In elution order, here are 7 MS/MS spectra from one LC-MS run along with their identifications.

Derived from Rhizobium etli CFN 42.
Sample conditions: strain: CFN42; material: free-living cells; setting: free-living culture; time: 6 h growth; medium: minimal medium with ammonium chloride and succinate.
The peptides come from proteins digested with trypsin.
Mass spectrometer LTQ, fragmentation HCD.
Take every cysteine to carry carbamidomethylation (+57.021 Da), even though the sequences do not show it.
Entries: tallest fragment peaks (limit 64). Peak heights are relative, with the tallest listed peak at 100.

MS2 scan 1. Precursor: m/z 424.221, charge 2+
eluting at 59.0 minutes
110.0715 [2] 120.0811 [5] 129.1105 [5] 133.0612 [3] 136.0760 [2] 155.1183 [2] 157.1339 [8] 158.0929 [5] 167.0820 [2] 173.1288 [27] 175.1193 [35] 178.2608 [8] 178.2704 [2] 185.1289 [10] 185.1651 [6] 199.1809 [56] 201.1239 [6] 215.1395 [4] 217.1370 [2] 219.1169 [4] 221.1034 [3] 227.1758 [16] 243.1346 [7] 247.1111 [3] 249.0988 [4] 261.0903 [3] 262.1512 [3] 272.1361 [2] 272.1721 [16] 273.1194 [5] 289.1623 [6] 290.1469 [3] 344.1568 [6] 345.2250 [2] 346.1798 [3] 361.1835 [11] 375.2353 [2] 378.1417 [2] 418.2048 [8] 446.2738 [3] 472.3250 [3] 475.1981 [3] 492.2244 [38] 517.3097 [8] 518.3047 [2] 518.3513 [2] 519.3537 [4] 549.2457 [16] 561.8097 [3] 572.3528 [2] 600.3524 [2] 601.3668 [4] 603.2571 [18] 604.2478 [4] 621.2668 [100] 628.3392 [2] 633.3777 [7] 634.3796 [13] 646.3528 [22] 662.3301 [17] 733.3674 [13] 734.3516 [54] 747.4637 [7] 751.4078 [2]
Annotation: 175.1193 is y1; 290.1469 is y2; 361.1835 is y3; 492.2244 is y4; 621.2668 is y5; 734.3516 is y6; 227.1758 is b2; 158.0929 is y1-NH3; 272.1361 is y2-H2O; 273.1194 is y2-NH3; 344.1568 is y3-NH3; 475.1981 is y4-NH3; 603.2571 is y5-H2O; 199.1809 is a2; 215.1395 is int. LE-CO; 243.1346 is int. LE; 261.0903 is int. EM
Suggested sequence: ILEMADR
Confidence: 99%
Matched intensity: 56% | Source protein: Acetyl-coenzyme A carboxylase carboxyl transferase subunit alpha (accA, Q2K3L0)

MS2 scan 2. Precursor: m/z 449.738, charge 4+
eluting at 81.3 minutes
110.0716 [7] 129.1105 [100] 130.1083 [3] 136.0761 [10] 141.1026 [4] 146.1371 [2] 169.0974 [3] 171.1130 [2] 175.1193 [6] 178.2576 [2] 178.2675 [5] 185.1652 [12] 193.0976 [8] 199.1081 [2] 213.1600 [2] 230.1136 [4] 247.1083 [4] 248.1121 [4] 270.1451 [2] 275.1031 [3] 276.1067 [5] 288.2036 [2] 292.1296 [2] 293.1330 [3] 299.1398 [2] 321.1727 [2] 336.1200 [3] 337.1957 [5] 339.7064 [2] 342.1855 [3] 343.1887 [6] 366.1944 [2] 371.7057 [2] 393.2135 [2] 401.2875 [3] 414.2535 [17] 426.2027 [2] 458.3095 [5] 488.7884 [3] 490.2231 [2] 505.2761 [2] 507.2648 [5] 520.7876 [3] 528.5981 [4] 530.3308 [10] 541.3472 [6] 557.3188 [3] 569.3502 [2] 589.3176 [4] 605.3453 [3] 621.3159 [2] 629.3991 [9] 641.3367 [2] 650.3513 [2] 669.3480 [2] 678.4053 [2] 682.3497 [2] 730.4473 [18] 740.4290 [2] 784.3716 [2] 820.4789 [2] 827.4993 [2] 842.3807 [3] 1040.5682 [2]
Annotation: 175.1193 is y1; 288.2036 is y2; 401.2875 is y3; 458.3095 is y4; 605.3453 is y5; 371.7057 is y6++; 1040.5682 is y10; 520.7876 is y10++; 589.3176 is y11++; 393.2135 is y11+++; 682.3497 is y13++; 528.5981 is y15+++; 213.1600 is b2; 541.3472 is y5-CH4SO; 678.4053 is y6-CH4SO; 339.7064 is y6-CH4SO++; 820.4789 is y8-CH4SO; 488.7884 is y10-CH4SO++; 557.3188 is y11-CH4SO++; 650.3513 is y13-CH4SO++; 185.1652 is a2; 110.0716 is immonium H; 136.0761 is immonium Y
Suggested sequence: VIGYDAHGVAAHM[Oxidation]GLLR
Confidence: 99%
Matched intensity: 25% | Source protein: Nodulation protein A (nodA, P24154)
Further peaks fit a co-eluting peptide: APTVEILR (2+, m/z 449.77): 169.0974 is b2; 270.1451 is b3; 530.3308 is y4; 629.3991 is y5; 730.4473 is y6; 827.4993 is y7

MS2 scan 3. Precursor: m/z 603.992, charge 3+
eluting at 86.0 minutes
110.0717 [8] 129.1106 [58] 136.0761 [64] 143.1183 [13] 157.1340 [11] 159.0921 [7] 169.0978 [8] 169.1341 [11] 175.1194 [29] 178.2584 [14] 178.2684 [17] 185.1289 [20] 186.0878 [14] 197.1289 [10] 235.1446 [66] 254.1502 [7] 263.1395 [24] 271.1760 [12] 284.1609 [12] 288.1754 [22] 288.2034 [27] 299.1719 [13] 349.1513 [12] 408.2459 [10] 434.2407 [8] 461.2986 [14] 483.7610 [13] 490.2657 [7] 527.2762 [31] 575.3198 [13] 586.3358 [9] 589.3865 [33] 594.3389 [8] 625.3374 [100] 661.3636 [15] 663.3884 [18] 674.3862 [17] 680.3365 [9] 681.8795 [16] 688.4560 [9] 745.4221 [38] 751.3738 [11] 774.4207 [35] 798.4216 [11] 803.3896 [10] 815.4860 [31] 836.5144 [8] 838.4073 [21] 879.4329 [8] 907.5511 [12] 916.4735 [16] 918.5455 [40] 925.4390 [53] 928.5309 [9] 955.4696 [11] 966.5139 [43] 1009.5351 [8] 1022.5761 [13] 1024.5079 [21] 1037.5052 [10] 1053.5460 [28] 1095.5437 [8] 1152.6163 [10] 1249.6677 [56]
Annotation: 175.1194 is y1; 661.3636 is y6; 798.4216 is y7; 966.5139 is y9; 483.7610 is y9++; 1053.5460 is y10; 527.2762 is y10++; 1152.6163 is y11; 1249.6677 is y12; 625.3374 is y12++; 681.8795 is y13++; 774.4207 is y16++; 263.1395 is b2; 586.3358 is y5-H2O; 235.1446 is a2; 157.1340 is int. AL-CO; 169.0978 is int. PA; 169.1341 is int. PV-CO; 185.1289 is int. AL; 186.0878 is int. GGA; 197.1289 is int. PV; 284.1609 is int. PVS; 299.1719 is int. GGAL; 349.1513 is int. YGGA; 110.0717 is immonium H; 136.0761 is immonium Y
Suggested sequence: VYGGALPVSPAHGSLTQR
Confidence: 99%
Matched intensity: 51% | Source protein: Probable transcriptional regulator protein, DeoR family (RHE_CH04007, Q2K335)

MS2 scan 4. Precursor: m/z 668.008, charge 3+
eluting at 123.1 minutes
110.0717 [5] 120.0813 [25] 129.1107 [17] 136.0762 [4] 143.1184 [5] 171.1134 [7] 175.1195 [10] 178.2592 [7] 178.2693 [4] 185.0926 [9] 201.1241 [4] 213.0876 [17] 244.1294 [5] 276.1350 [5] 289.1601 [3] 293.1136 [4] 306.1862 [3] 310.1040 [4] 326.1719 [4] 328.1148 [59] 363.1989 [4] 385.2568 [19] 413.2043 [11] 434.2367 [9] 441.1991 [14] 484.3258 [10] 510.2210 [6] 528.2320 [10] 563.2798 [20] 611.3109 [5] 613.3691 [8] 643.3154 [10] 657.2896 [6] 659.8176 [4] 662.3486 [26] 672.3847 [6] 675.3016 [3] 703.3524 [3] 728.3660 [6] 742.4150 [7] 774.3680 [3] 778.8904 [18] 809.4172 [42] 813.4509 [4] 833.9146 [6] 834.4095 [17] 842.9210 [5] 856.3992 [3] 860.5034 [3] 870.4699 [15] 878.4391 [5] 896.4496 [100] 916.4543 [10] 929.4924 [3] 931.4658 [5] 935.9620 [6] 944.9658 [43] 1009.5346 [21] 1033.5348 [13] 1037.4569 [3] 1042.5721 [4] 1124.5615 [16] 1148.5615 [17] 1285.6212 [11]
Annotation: 175.1195 is y1; 385.2568 is y3; 484.3258 is y4; 613.3691 is y5; 742.4150 is y6; 813.4509 is y7; 870.4699 is y8; 1033.5348 is y9; 1148.5615 is y10; 1285.6212 is y11; 643.3154 is y11++; 728.3660 is y13++; 778.8904 is y14++; 842.9210 is y15++; 916.4543 is y16++; 944.9658 is y17++; 171.1134 is b2; 363.1989 is y6-NH3++; 833.9146 is y15-H2O++; 834.4095 is y15-NH3++; 935.9620 is y17-H2O++; 143.1184 is a2; 326.1719 is int. EVP; 110.0717 is immonium H; 120.0813 is immonium F; 136.0762 is immonium Y
Suggested sequence: IGFQTGLHDYGAEEVPLR
Confidence: 99%
Matched intensity: 38% | Source protein: Probable transcriptional regulator protein, LacI family (RHE_CH02462, Q2K7E7)
Further peaks fit a co-eluting peptide: DPDLSFVEATSR (2+, m/z 668.82): 213.0876 is b2; 328.1148 is b3; 434.2367 is y4; 441.1991 is b4; 528.2320 is b5; 563.2798 is y5; 662.3486 is y6; 675.3016 is b6; 774.3680 is b7; 809.4172 is y7; 896.4496 is y8; 1009.5346 is y9; 1124.5615 is y10

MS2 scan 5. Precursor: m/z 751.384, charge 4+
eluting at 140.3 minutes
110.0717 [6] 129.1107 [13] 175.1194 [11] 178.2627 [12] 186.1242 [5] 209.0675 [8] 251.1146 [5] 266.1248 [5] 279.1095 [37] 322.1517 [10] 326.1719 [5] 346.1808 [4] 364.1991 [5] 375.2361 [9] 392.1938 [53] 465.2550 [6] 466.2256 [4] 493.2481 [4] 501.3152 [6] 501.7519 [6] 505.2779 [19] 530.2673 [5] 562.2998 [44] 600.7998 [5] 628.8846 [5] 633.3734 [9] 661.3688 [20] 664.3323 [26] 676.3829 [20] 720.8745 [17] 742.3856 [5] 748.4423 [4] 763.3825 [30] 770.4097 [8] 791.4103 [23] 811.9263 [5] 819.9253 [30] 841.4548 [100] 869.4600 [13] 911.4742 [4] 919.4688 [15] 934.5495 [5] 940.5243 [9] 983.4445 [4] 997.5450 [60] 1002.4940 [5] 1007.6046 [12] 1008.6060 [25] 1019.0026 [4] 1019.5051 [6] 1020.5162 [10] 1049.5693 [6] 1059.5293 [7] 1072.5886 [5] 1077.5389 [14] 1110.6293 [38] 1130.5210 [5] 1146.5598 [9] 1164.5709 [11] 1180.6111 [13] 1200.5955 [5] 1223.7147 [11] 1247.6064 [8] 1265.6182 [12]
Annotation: 175.1194 is y1; 375.2361 is y3; 676.3829 is y6; 791.4103 is y7; 919.4688 is y8; 1020.5162 is y9; 1077.5389 is y10; 1164.5709 is y11; 1265.6182 is y12; 1200.5955 is b12; 600.7998 is b12++; 763.3825 is b15++; 819.9253 is b16++; 869.4600 is b17++; 501.7519 is y9-H2O++; 1059.5293 is y10-H2O; 530.2673 is y10-H2O++; 1146.5598 is y11-H2O; 1247.6064 is y12-H2O; 911.4742 is b18-NH3++; 266.1248 is int. GHA; 326.1719 is int. PLD; 346.1808 is int. LMT; 110.0717 is immonium H
Suggested sequence: TPHQAPVFGGHAPLDIVTSGTQDGLMTVR
Confidence: 90%
Matched intensity: 30% | Source protein: Hypothetical conserved protein (RHE_PE00061, Q2K054)

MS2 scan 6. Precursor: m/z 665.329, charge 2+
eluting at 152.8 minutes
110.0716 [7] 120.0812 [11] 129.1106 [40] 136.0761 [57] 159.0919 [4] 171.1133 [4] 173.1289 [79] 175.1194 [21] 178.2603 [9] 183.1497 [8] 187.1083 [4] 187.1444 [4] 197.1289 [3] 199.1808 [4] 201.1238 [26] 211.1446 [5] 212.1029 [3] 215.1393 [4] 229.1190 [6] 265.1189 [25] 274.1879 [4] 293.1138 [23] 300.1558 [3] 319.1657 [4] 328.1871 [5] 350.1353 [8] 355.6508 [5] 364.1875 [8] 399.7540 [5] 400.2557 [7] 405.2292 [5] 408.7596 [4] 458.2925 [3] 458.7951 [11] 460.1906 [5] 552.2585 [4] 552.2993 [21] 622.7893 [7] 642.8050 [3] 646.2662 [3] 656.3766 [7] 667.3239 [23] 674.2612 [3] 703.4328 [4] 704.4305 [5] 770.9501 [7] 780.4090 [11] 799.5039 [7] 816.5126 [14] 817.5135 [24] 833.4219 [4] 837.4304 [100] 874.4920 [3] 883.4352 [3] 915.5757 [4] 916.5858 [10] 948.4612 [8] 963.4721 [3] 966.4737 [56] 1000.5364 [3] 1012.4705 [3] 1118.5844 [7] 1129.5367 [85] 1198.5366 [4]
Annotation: 175.1194 is y1; 274.1879 is y2; 405.2292 is y3; 552.2993 is y4; 667.3239 is y5; 780.4090 is y6; 837.4304 is y7; 966.4737 is y8; 1129.5367 is y9; 201.1238 is b2; 364.1875 is b3; 948.4612 is y8-H2O; 173.1289 is a2; 171.1133 is int. GL; 229.1190 is int. LD; 265.1189 is int. YE-CO; 293.1138 is int. YE; 300.1558 is int. EGL; 350.1353 is int. YEG; 120.0812 is immonium F; 136.0761 is immonium Y
Suggested sequence: SIYEGLDFMVR
Confidence: 99%
Matched intensity: 68% | Source protein: Probable ATP-binding protein YbiT (RHE_PB00012, Q2K1U2)

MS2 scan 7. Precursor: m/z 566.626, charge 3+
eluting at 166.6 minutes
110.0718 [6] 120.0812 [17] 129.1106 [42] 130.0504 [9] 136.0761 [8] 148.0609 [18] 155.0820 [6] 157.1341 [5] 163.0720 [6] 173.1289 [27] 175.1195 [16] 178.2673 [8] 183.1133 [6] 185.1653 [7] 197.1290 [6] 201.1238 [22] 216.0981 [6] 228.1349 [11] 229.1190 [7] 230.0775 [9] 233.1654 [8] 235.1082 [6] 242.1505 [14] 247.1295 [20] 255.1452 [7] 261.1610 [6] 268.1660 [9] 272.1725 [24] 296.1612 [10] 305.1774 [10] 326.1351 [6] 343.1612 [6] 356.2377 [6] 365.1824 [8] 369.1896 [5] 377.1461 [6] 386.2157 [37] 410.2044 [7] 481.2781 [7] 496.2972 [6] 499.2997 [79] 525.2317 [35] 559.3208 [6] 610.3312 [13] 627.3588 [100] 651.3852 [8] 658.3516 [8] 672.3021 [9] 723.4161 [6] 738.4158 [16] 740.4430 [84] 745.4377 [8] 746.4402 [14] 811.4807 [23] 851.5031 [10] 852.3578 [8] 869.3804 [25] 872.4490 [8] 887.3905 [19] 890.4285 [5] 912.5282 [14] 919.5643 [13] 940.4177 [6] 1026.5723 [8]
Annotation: 175.1195 is y1; 272.1725 is y2; 386.2157 is y3; 499.2997 is y4; 627.3588 is y5; 740.4430 is y6; 811.4807 is y7; 912.5282 is y8; 1026.5723 is y9; 296.1612 is b3; 410.2044 is b4; 525.2317 is b5; 672.3021 is b6; 887.3905 is b8; 255.1452 is y2-NH3; 369.1896 is y3-NH3; 610.3312 is y5-NH3; 723.4161 is y6-NH3; 869.3804 is b8-H2O; 940.4177 is b9-H2O; 155.0820 is a2; 268.1660 is a3; 216.0981 is int. NT; 228.1349 is int. LN; 230.0775 is int. ND; 242.1505 is int. LQ; 343.1612 is int. LND; 377.1461 is int. NDF; 120.0812 is immonium F
Suggested sequence: [Gln->pyro-Glu]-QALNDFNTALQINPR
Confidence: 99%
Matched intensity: 63% | Source protein: Probable O-linked GlcNAc transferase protein (RHE_CH03608, Q2K473)